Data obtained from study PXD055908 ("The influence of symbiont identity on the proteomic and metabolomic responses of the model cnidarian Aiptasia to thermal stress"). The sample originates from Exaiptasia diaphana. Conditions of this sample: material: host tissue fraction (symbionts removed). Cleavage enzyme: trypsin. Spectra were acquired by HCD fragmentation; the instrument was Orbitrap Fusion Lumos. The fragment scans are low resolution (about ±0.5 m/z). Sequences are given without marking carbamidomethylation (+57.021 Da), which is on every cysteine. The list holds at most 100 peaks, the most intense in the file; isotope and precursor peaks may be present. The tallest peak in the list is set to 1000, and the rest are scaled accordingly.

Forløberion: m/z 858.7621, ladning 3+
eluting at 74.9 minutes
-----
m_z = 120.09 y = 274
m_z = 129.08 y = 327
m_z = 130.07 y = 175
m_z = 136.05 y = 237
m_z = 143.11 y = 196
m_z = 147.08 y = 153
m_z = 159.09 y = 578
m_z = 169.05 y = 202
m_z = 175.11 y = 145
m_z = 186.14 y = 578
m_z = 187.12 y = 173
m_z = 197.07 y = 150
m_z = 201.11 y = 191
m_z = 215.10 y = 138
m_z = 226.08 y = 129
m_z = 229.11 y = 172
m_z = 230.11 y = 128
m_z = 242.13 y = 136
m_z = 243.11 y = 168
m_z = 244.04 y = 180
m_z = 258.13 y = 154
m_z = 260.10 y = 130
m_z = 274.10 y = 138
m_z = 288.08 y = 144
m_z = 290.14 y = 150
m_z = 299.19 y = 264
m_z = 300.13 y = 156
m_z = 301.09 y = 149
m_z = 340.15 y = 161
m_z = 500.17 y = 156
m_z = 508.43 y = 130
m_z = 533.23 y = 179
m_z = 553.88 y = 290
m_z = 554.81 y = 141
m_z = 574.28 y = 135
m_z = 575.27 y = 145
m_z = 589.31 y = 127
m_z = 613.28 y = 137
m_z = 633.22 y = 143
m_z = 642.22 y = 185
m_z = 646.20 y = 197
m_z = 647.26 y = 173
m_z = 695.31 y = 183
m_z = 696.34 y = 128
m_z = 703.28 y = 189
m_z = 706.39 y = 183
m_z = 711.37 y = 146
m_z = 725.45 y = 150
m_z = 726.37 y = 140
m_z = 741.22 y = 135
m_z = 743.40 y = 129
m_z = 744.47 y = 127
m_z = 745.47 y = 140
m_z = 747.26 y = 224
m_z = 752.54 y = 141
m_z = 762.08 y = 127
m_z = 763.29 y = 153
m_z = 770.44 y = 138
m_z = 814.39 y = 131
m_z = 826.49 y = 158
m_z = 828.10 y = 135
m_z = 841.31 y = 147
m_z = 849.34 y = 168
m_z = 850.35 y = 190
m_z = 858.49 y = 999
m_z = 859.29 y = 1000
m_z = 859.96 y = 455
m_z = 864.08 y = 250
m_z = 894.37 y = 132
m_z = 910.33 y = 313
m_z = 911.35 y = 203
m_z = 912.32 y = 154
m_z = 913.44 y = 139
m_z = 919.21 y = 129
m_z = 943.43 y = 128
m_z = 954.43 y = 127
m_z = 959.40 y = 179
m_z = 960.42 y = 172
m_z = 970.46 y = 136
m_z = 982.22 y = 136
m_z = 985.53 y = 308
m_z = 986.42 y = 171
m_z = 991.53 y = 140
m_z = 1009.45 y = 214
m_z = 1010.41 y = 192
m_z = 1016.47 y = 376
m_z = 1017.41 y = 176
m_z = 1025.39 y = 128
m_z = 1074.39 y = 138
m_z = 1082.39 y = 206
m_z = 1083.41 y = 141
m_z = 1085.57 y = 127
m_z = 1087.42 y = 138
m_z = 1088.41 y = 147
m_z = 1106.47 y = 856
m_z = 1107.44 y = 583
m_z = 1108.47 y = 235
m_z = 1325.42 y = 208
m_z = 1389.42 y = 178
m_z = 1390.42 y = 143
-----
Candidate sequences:
* TGDPNKPDSLGVTWPVYTLEEQK, probability 99%
Mods: none; Chemical formula: C115H176N28O39; Error: -0.2 ppm; Intensity explained: 25%; Cleavages seen: 12 of 22; Source protein: Carboxylesterase type B domain-containing protein (A0A913XLI5); Protein positions: 490-512; Residues the ladder does not order: T1-P4, N5-K6, P7-L10, V12-T13, E20-Q22
Annotated peaks:
129.08,y1-H2O
136.05,immonium Y
147.08,y1
186.14,b4²⁺
533.23,y4
553.88,y9²⁺
613.28,b6
642.22,b13²⁺
646.20,y5
747.26,y6
910.33,y7
911.35,y7 13C
1009.45,y8
1025.39,b10
1082.39,b11
1083.41,b11 13C
1088.41,y9-H2O
1106.47,y9
1107.44,y9 13C